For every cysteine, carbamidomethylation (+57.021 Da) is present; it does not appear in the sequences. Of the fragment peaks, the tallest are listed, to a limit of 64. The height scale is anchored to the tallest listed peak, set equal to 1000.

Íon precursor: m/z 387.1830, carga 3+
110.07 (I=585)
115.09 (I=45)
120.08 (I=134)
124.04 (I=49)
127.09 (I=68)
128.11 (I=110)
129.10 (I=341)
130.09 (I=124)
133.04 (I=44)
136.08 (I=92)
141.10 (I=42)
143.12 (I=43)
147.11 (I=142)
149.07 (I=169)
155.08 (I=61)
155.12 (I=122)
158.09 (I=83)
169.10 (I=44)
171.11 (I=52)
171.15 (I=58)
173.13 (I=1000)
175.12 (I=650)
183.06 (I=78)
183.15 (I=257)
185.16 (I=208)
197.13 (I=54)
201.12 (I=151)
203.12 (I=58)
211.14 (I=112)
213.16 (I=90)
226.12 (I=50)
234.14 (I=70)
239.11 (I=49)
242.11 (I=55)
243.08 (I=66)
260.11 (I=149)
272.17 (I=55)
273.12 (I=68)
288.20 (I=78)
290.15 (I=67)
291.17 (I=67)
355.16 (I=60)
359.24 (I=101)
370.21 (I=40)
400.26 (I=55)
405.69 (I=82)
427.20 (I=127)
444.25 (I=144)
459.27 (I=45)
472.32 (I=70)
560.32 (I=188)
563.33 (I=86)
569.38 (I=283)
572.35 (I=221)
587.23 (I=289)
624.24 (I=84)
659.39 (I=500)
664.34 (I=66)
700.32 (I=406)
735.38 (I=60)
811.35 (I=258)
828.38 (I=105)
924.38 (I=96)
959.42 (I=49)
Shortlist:
* TVMQLCHDR (very strong)
Molecular formula: C46H78N16O15S2
Calculated mass: 1158.5274 Da
Intensity explained: 44%
Backbone bonds with an ion: 7 of 8
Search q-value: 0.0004
Neutral mass: 1158.527 Da
Order taken from the database: T1-V2
Explained peaks:
110.07 (I=585) = immonium H
115.09 (I=45) = none
120.08 (I=134) = none
124.04 (I=49) = none
127.09 (I=68) = none
128.11 (I=110) = none
129.10 (I=341) = none
130.09 (I=124) = none
133.04 (I=44) = immonium C(cam)
136.08 (I=92) = none
141.10 (I=42) = none
143.12 (I=43) = none
147.11 (I=142) = none
149.07 (I=169) = none
155.08 (I=61) = none
155.12 (I=122) = none
158.09 (I=83) = y1-NH3
169.10 (I=44) = none
171.11 (I=52) = none
171.15 (I=58) = none
173.13 (I=1000) = a2
175.12 (I=650) = y1
183.06 (I=78) = none
183.15 (I=257) = none
185.16 (I=208) = none
197.13 (I=54) = none
201.12 (I=151) = b2
203.12 (I=58) = none
211.14 (I=112) = none
213.16 (I=90) = none
226.12 (I=50) = none
234.14 (I=70) = none
239.11 (I=49) = none
242.11 (I=55) = none
243.08 (I=66) = none
260.11 (I=149) = internal MQ
272.17 (I=55) = none
273.12 (I=68) = y2-NH3
288.20 (I=78) = none
290.15 (I=67) = y2
291.17 (I=67) = none
355.16 (I=60) = none
359.24 (I=101) = none
370.21 (I=40) = none
400.26 (I=55) = none
405.69 (I=82) = y6-H2O^2
427.20 (I=127) = y3
444.25 (I=144) = none
459.27 (I=45) = none
472.32 (I=70) = none
560.32 (I=188) = none
563.33 (I=86) = none
569.38 (I=283) = none
572.35 (I=221) = none
587.23 (I=289) = y4
624.24 (I=84) = none
659.39 (I=500) = none
664.34 (I=66) = none
700.32 (I=406) = y5
735.38 (I=60) = none
811.35 (I=258) = y6-NH3
828.38 (I=105) = y6
924.38 (I=96) = none
959.42 (I=49) = y7

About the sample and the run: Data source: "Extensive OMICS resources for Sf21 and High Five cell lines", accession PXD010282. Species listed for the study: Spodoptera frugiperda and Trichoplusia ni. Recorded for this sample: strain: Sf21; material: cells; extract: tryptic peptides, high pH reversed-phase prefractionated; method: MaxQuant Andromeda peak list, HCD FTMS. Enzyme used for proteolysis: trypsin. Multiply charged fragments may be listed at their singly charged m/z, since the data were charge-deconvoluted.